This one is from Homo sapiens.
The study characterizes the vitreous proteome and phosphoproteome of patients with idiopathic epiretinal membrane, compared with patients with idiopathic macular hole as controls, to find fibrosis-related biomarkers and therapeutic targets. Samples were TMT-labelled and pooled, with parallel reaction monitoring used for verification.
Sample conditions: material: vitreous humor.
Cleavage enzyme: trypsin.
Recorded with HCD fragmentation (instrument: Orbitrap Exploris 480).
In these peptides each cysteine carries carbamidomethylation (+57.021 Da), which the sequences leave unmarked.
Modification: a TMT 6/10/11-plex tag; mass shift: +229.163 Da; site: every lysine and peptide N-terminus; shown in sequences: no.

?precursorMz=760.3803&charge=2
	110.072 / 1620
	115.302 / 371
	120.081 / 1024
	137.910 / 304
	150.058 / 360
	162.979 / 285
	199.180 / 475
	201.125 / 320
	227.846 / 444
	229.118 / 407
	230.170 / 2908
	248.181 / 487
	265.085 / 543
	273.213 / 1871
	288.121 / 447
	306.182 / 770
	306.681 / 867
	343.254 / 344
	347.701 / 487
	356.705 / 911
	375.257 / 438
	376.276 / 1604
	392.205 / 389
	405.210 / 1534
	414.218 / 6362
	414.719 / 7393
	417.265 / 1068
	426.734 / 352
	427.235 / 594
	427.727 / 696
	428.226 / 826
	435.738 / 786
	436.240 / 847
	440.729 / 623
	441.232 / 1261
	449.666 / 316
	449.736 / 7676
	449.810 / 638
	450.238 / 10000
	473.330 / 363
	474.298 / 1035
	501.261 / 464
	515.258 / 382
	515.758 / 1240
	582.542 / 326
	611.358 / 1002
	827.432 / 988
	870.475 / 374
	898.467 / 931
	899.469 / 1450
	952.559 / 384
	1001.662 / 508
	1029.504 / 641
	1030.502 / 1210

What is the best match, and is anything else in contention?
1) IMHTDAMIIDM - 99%

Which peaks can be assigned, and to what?
110.072 -> Imm-H | 150.058 -> y1 | 230.170 -> cleaved tag | 265.085 -> y2 | 288.121 -> int(TDA) | 343.254 -> b1 | 405.210 -> b5-H2O^2 | 414.218 -> b5^2 | 440.729 -> b6-H2O^2 | 449.736 -> b6^2 | 474.298 -> b2 | 515.258 -> b7^2 | 611.358 -> b3 | 827.432 -> b5 | 870.475 -> a6 | 898.467 -> b6 | 1029.504 -> b7

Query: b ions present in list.
b1, b2, b3, b5, b6 and b7.

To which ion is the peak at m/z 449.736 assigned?
m/z 449.736 = b6^2; the first 6 residues (IMHTDA), charge 2+.